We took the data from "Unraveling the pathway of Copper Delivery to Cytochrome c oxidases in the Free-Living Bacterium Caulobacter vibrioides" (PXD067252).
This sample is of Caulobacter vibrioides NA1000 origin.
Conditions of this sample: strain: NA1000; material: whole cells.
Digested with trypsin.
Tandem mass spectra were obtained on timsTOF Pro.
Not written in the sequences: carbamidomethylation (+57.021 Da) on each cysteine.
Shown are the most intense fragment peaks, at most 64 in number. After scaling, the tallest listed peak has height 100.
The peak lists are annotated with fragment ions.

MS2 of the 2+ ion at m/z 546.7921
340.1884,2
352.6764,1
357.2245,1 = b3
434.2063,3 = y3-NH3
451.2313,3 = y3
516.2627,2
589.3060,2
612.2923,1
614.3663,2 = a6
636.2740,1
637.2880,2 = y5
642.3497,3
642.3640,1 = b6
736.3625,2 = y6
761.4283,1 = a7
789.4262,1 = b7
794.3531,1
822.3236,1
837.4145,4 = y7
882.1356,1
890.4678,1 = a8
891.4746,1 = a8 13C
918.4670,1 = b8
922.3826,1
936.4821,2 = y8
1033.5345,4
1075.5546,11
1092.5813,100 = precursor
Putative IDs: {"RVTVGEFER": "fairly confident, 90%"}
Calculated monoisotopic mass: 1091.5724 Da; Error: -2.5 ppm; Explained intensity: 80%; Backbone bonds with an ion: 7 of 8; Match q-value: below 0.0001; From protein: Potassium channel protein (CCNA_01688, A0A0H3CA15); Protein's organism: Caulobacter vibrioides; Precursor neutral mass: 1091.570 Da; Stretches of unproven order: G5-E6